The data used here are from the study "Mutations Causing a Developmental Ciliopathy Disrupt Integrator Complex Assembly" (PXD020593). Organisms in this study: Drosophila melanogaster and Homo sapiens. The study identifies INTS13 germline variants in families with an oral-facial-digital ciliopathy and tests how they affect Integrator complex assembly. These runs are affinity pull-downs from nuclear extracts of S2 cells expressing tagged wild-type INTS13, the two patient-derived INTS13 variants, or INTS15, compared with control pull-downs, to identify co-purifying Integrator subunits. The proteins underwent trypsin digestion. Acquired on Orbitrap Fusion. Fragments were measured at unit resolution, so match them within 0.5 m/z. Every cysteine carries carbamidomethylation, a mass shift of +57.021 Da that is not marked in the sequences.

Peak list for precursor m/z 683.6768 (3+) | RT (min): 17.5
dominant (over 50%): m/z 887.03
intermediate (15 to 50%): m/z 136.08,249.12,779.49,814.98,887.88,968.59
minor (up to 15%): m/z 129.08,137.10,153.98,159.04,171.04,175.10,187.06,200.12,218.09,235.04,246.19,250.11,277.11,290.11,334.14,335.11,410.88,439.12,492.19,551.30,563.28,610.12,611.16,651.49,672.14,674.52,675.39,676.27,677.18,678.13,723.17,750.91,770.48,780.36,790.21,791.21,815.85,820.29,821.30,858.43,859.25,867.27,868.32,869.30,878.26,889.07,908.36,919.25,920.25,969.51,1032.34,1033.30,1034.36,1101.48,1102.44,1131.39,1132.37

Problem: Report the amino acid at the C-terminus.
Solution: Arginine, written R.

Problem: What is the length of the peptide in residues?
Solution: Number of residues: 21.

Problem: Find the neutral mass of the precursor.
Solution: A neutral mass of 2048.009 Da follows from (m/z − 1.00728) × 3.

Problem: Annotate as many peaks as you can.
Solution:
ion	m/z
y19^2+	887.03
Y immonium	136.08
a2	249.12
y16^2+	779.49
y20^2+	968.59
y17^2+	814.98
y18^2+	858.43
b3	334.14
y19-H2O^2+ or y19-NH3^2+	878.26
b2	277.11
y15^2+	750.91
y1	175.10
y11^2+	551.30
y11	1101.48
y11 13C	1102.44
b5	492.19

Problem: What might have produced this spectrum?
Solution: LYGSAGGGREPPSPLSAGGYR
How sure: 99%
Also possible: none found

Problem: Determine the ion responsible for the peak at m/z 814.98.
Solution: m/z 814.98 is labelled y17^2+, which refers to the last 17 residues (AGGGREPPSPLSAGGYR), charge 2+.

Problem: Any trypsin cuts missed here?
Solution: 1 skipped, after R9.